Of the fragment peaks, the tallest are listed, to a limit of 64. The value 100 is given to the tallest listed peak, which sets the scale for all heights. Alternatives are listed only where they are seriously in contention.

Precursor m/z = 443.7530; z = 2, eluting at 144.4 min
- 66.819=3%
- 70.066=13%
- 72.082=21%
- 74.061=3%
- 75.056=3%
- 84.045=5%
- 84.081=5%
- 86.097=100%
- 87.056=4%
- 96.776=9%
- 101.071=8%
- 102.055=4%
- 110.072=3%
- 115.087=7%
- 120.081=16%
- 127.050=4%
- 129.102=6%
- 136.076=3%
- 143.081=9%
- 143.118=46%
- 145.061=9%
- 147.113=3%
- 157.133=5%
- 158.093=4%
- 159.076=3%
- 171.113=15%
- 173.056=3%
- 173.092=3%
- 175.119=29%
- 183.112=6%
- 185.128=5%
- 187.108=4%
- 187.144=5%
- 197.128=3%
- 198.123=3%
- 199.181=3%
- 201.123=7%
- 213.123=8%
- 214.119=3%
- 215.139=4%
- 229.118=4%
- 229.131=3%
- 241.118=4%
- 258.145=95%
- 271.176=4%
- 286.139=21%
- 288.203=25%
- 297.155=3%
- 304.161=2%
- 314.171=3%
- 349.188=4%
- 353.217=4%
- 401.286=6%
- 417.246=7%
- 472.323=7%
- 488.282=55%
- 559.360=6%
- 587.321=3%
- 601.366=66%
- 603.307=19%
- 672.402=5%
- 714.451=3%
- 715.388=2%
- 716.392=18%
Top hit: AVDLAEIR
Estimated probability: 90%
Elemental formula: C38H67N11O13
Mass error: -0.6 ppm
Backbone bonds with an ion: 6 of 7
Neutral mass: 885.491 Da
Peak identities:
- immonium L/I, 86.097
- a_3, 258.145
- y_5, 601.366
- y_4, 488.282
- a_2, 143.118
- y_1, 175.119
- y_2, 288.203
- b_3, 286.139
- immonium V, 72.082
- y_6, 716.392
- b_2, 171.113
- y_3, 417.246
- internal DL-CO, 201.123
- internal LA, 185.128
- internal LA-CO, 157.133
- immonium E-H2O, 84.045
- y_2-NH3, 271.176
- y_1-NH3, 158.093
- internal DL, 229.118
- immonium E, 102.055
- internal LAE, 314.171

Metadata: The sample: organism: Synechococcus; treatment: cyanophage infection. Protein digestion was performed with trypsin. MS/MS on Q Exactive, fragmentation by HCD.